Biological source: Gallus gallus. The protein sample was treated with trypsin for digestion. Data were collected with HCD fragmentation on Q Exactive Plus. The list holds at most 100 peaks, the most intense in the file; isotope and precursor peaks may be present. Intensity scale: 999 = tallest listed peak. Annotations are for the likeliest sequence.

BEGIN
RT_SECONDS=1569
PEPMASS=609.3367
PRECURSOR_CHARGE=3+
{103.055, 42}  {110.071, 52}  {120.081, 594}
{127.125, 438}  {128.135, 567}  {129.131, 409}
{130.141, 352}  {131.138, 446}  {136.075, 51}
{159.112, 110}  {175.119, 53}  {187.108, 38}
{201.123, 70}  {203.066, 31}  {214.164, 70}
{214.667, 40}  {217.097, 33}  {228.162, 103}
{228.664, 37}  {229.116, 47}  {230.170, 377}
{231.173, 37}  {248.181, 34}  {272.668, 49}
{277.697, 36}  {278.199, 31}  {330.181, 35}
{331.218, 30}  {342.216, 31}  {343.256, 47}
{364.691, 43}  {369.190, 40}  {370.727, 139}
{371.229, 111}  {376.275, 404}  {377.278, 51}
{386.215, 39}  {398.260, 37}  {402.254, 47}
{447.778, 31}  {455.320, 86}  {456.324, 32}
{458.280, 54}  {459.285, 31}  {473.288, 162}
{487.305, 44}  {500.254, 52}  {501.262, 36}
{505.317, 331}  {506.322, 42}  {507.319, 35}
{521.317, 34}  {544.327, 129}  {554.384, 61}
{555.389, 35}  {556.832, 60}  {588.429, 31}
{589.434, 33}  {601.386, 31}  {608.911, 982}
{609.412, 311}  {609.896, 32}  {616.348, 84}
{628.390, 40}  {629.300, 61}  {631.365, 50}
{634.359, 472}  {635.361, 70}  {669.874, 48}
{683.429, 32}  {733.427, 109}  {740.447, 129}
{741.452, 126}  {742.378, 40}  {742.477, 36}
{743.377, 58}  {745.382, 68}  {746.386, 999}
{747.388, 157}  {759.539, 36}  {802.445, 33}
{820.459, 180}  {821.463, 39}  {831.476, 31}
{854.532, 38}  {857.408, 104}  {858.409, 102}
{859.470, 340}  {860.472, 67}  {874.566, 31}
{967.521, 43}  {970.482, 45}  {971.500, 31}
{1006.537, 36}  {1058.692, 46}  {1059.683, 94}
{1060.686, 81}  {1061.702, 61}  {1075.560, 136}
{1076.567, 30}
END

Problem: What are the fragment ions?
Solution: y1 at 376.28, y2 at 505.32, y3 at 634.36, y4 at 733.43, y5 at 820.46, y6 at 967.52, b1 at 331.22, b2 at 402.25, b3 at 473.29, b4 at 544.33, b5 at 631.37, b6 at 746.39, b7 at 859.47, b8 at 1006.54, y2-H2O at 487.31, y3-H2O at 616.35, y5-H2O at 802.45, b9-H2O at 1075.56, a7 at 831.48, int(SV-CO) at 159.11, int(SV) at 187.11, int(DL-CO) at 201.12, int(SD) at 203.07, int(DL) at 229.12, immonium F at 120.08, intact tag at 230.17, reporter at 127.13, reporter at 128.14, reporter at 129.13, reporter at 130.14, reporter at 131.14, intact tag iso1 at 231.17, y1 iso1 at 377.28, y2 iso1 at 506.32, y3 iso1 at 635.36, b6 iso1 at 747.39, y5 iso1 at 821.46, b7 iso1 at 860.47, b9-H2O iso1 at 1076.57

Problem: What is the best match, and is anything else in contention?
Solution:
  [+229.1629]-TAAASDLFSVEEK[+229.1629]	99%

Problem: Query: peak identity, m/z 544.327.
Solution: You are looking at b4 at m/z 544.327, which corresponds to the first 4 residues (TAAA), charge 1+.

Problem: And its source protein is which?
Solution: Serum response factor-binding protein 1 (SRFBP1, A0A8V0X7V0), residues 306 to 318.

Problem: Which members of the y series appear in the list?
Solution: y1, y2, y3, y4, y5 and y6.

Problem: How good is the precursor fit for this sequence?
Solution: The m/z calculates to 609.3364, so the error is +0.4 ppm.